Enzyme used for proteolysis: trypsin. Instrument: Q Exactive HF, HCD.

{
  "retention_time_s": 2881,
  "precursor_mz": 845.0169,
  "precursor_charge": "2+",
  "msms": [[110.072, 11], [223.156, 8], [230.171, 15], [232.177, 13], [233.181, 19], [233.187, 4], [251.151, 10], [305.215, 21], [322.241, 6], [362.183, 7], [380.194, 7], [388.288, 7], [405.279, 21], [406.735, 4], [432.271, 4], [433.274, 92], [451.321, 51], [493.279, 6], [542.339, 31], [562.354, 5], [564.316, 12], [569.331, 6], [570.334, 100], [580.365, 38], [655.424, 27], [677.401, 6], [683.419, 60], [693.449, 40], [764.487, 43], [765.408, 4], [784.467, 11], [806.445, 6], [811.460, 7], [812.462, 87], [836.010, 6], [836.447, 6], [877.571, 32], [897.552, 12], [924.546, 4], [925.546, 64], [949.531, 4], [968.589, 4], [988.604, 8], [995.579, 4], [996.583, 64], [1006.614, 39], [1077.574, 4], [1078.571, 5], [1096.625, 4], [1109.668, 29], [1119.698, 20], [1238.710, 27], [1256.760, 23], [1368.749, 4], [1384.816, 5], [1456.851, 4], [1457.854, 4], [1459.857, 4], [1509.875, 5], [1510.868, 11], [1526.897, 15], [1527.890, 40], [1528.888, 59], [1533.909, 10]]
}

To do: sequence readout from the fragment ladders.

The precursor m/z of 845.0169 at charge 2+ translates to a neutral mass of 1688.019 Da.

y ions: C-terminus first, starting mass water plus a proton (19.018):
y1 451.321: +432.303 = K(+304.21)
y2 580.365: +129.044 = E
y3 693.449: +113.084 = L/I
y4 764.487: +71.038 = A
y5 877.571: +113.084 = L/I
y6 1006.614: +129.043 = E
y7 1119.698: +113.084 = L/I
y8 1256.760: +137.062 = H
Remaining mass between the last y ion and MH+: 432.27 = Q with the terminal +304.21

From the N-terminus, the b series, with one proton (1.007) as its origin:
b1 433.274: +432.267 = Q with the terminal +304.21
b2 570.334: +137.060 = H
b3 683.419: +113.085 = L/I
b4 812.462: +129.043 = E
b5 925.546: +113.084 = L/I
b6 996.583: +71.037 = A
b7 1109.668: +113.085 = L/I
b8 1238.710: +129.042 = E
From: last b ion; to: whole peptide (MH+ - H2O); difference: 432.31 = K(+304.21)

Peptide match [TMTpro]-QHIELALEK[TMTpro]; calc. mass 1688.012 Da. The mass differences alone cannot distinguish L from I.

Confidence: 99%
Ion assignments: 110.07: imm. H; 223.16: internal-HI-CO; 251.15: internal-HI; 305.22: intact tag; 362.18: internal-HIE-H2O; 380.19: internal-HIE; 405.28: a1+; 406.74: b4++; 433.27: b1+; 451.32: y1+; 493.28: internal-HIEL; 542.34: a2+; 562.35: y2-H2O+; 570.33: b2+; 580.37: y2+; 655.42: a3+; 683.42: b3+; 693.45: y3+; 764.49: y4+; 784.47: a4+; 812.46: b4+; 836.01: parent-H2O++; 877.57: y5+; 897.55: a5+; 925.55: b5+; 968.59: a6+; 988.60: y6-H2O+; 996.58: b6+; 1006.61: y6+; 1109.67: b7+; 1119.70: y7+; 1238.71: b8+; 1256.76: y8+